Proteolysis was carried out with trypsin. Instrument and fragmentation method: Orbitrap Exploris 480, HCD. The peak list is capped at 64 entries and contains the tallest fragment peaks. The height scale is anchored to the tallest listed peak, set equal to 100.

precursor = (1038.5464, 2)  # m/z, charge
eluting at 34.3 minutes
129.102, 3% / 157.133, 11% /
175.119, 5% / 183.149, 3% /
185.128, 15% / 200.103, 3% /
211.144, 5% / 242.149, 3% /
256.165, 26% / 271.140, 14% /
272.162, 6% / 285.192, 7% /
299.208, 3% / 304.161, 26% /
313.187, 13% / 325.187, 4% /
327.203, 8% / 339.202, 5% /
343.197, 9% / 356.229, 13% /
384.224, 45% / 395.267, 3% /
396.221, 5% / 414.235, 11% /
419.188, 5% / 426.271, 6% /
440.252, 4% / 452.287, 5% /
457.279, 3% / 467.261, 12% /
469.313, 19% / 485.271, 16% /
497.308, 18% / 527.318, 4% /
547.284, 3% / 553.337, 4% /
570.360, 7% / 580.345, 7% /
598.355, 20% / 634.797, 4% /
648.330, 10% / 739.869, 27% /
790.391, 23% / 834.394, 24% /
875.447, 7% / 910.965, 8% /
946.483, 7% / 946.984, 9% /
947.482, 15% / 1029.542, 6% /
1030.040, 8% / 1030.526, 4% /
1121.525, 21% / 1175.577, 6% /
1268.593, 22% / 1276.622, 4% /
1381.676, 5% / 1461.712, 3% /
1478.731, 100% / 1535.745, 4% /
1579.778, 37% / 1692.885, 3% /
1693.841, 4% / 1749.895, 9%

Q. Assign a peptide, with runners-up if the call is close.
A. AIAAGITPIFC[+71.0371]IGETKDER
Estimated probability: 90%
Could also be: n/a

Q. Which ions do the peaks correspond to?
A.
y12	1478.731
b5	384.224
y13	1579.778
y12++	739.869
y2	304.161
b3	256.165
y7	834.394
y13++	790.391
y10	1268.593
y9	1121.525
b7	598.355
a6	469.313
b6	497.308
b2	185.128
y8	947.482
a5	356.229
int(IAAG)	313.187
a2	157.133
y5	648.330
y17++ iso1	946.984
int(AGIT)	343.197
y15	1749.895
prec-H2O++ iso1	1030.040
y16++	910.965
b4	327.203
a7	570.360
y15++	875.447
b7-H2O	580.345
y17++	946.483
int(GIT)	272.162
prec-H2O++	1029.542
y11	1381.676
y1	175.119
y3	419.188
int(PI)	211.144
y10++	634.797
int(PI-CO)	183.149
int(AAG)	200.103
int(AGI)	242.149
a4	299.208
y12-NH3	1461.712
y4	547.284

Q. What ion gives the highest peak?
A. Peak m/z 1478.731 -> y12: the last 12 residues (PIFCIGETKDER), charge 1+.